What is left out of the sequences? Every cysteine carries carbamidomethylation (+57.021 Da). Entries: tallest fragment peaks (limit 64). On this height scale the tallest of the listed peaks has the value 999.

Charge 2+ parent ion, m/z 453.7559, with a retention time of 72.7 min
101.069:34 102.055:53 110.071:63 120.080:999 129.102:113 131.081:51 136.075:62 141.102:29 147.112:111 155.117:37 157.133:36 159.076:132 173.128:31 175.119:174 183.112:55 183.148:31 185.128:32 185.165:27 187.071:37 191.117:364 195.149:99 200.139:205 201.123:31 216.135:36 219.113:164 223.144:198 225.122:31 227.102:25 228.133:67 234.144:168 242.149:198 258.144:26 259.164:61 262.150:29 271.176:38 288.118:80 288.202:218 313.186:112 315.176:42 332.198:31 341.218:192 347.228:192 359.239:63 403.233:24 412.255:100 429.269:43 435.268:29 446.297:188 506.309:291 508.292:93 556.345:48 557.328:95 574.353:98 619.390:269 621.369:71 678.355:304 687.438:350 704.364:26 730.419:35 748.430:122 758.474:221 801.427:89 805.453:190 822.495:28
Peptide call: TGELFALR
Certainty: confident, 99%
Mods: none
Molecular formula: C41H67N11O12
Calculated monoisotopic mass: 905.4971 Da
Intensity explained: 37%
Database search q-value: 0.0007
Residues whose order the peaks leave open: none
Fragment matches:
102.055  imm. E
120.080  imm. F
131.081  a2
159.076  b2
175.119  y1
271.176  y2-NH3
288.118  b3
288.202  y2
332.198  int LFA
359.239  y3
403.233  y7 2+
506.309  y4
619.390  y5
730.419  y6-H2O
748.430  y6
805.453  y7

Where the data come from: Recorded for this sample: organism: Lepyronia quadrangularis; material: spermatostyles (pooled from several males); extract: SDS-PAGE gel slice, in-gel tryptic digest; fraction: gel slice 3. Digestion was done with trypsin. Spectra were acquired on Orbitrap Fusion Lumos.